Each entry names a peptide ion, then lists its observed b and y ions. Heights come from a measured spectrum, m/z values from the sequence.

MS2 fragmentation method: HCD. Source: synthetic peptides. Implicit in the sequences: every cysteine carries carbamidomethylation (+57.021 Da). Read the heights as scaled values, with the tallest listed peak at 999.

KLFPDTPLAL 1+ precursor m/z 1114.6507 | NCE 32
* 389.255 | 382 <b3>
* 413.276 | 856 <y4>
* 514.324 | 304 <y5>
* 601.334 | 408 <b5>
* 702.382 | 959 <b6>
* 726.403 | 999 <y7>
* 799.435 | 100 <b7>
* 873.472 | 588 <y8>
* 912.519 | 189 <b8>
* 983.556 | 449 <b9>

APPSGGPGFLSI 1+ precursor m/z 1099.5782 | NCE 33
* 169.097 | 251 <b2>
* 219.134 | 33 <y2>
* 266.150 | 73 <b3>
* 332.218 | 19 <y3>
* 353.182 | 27 <b4>
* 410.203 | 31 <b5>
* 467.225 | 165 <b6>
* 479.286 | 13 <y4>
* 564.278 | 43 <b7>
* 621.299 | 117 <b8>
* 633.361 | 464 <y6>
* 690.382 | 126 <y7>
* 747.404 | 58 <y8>
* 768.367 | 402 <b9>
* 834.436 | 26 <y9>
* 881.452 | 286 <b10>
* 931.488 | 293 <y10>
* 968.484 | 80 <b11>
* 1028.541 | 999 <y11>

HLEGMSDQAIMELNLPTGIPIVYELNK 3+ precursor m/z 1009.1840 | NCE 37
* 147.113 | 85 <y1>
* 251.150 | 341 <b2>
* 261.156 | 208 <y2>
* 374.240 | 164 <y3>
* 380.193 | 101 <b3>
* 385.661 | 54 <b7(2+)>
* 449.690 | 221 <b8(2+)>
* 485.208 | 345 <b9(2+)>
* 503.282 | 148 <y4>
* 541.750 | 170 <b10(2+)>
* 568.255 | 165 <b5>
* 655.287 | 145 <b6>
* 666.346 | 309 <y5>
* 765.414 | 250 <y6>
* 770.314 | 262 <b7>
* 898.372 | 315 <b8>
* 969.409 | 999 <b9>
* 975.551 | 703 <y8>
* 1082.494 | 676 <b10>
* 1088.635 | 44 <y9>
* 1145.656 | 82 <y10>
* 1213.534 | 150 <b11>
* 1342.577 | 206 <b12>
* 1455.661 | 50 <b13>
* 1569.704 | 74 <b14>
* 1682.788 | 42 <b15>